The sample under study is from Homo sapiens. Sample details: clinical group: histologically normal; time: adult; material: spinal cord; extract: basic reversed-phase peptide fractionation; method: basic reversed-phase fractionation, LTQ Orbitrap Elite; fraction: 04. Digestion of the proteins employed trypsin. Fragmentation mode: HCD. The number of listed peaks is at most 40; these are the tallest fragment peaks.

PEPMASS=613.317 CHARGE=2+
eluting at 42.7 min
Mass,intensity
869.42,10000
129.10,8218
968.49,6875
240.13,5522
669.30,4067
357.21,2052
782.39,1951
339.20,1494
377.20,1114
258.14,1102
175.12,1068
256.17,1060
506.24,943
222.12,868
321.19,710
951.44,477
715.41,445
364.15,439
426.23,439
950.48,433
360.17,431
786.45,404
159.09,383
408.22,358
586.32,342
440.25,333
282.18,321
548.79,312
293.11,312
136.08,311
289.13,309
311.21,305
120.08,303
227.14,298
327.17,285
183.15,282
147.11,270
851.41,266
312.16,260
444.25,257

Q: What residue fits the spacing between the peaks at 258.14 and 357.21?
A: The peaks are 99.07 apart, matching valine (V) with residue mass 99.07.

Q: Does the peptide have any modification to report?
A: No modifications to list.

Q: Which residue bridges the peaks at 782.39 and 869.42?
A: The gap amounts to 87.03; the matching residue is serine (S) at residue mass 87.03.

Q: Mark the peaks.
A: y1 175.12, y3 377.20, y4 506.24, y5 669.30, y6 782.39, y7 869.42, y8 968.49, y9^2 548.79, b2 258.14, b3 357.21, b4 444.25, y2-NH3 289.13, y3-NH3 360.17, y7-H2O 851.41, y8-H2O 950.48, b2-H2O 240.13, b3-H2O 339.20, b4-H2O 426.23, internal YE 293.11, internal YEA 364.15, immonium Y 136.08

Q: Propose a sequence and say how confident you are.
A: EKVSIYEAMR [high]

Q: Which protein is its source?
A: Plectin (PLEC, Q15149), residues 3504 to 3513.